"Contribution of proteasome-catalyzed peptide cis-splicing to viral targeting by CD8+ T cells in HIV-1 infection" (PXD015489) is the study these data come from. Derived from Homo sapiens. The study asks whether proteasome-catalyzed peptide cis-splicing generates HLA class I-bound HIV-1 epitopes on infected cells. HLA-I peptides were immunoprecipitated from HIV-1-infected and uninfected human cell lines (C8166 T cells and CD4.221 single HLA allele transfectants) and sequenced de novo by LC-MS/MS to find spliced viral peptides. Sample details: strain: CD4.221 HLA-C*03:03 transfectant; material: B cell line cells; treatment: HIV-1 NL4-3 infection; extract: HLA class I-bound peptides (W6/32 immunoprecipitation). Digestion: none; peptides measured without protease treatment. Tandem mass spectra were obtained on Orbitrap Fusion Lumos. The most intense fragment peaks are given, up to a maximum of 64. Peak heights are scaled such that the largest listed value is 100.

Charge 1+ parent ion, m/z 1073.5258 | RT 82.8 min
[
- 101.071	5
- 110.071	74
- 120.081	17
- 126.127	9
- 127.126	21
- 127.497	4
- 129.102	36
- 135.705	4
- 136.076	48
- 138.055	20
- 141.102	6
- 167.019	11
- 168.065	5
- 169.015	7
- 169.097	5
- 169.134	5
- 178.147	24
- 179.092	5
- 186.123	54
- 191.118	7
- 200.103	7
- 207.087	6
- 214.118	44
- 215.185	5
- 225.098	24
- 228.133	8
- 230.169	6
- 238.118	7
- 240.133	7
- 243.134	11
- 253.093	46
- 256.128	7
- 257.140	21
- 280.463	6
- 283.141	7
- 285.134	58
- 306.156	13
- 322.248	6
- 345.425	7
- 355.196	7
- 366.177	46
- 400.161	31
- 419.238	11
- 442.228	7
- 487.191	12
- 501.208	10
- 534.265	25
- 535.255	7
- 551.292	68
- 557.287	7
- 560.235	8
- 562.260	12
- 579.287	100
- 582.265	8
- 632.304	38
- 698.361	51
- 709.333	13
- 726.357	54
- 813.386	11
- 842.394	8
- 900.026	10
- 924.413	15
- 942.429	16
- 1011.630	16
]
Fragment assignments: 632.304: y5 | 214.118: b2 | 442.228: b4 | 579.287: b5 | 726.357: b6 | 813.386: b7 | 942.429: b8 | 243.134: y2-H2O | 562.260: b5-NH3 | 709.333: b6-NH3 | 924.413: b8-H2O | 186.123: a2 | 551.292: a5 | 698.361: a6 | 366.177: LDH internal | 400.161: DHF internal | 487.191: DHFS internal | 501.208: HFSE internal | 110.071: imm H | 120.081: imm F
Leading candidate: NVLDHFSEL
Reliability: firm, 99%
Formula: C48H72N12O16
Mass error: -0.4 ppm
Source protein: Clustered mitochondria protein homolog (CLUH, O75153)
Location: 96-104
Organism: Homo sapiens